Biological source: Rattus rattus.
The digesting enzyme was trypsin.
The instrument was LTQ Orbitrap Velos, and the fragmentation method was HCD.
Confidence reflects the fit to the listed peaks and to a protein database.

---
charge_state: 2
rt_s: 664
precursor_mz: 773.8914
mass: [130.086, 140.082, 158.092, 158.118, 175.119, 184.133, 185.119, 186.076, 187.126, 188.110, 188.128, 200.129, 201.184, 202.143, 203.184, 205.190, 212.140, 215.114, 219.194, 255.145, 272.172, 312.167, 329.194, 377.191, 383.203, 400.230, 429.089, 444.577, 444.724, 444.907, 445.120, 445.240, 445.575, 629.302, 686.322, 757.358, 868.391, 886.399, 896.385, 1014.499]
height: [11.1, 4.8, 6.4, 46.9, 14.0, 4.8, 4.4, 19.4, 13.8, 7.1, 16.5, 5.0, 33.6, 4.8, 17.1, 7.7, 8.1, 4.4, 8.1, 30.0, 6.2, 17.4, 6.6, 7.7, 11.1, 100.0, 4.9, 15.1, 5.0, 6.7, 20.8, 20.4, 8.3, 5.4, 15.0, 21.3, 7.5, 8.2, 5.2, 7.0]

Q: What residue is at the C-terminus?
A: Arginine, i.e. R.

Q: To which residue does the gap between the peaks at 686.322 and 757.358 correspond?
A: The match is alanine (A): gap 71.036, residue mass 71.037.

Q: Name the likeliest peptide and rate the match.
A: (+42.01)-ADK(+304.21)EAGGGDAGPR
Assignment confidence: 0.99
Not ruled out: -

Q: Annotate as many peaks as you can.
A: 158.092 (y1-NH3); 175.119 (y1); 255.145 (y2-NH3); 272.172 (y2); 312.167 (y3-NH3); 329.194 (y3); 383.203 (y4-NH3); 400.230 (y4); 629.302 (y7); 686.322 (y8); 757.358 (y9); 868.391 (y10-H2O); 886.399 (y10)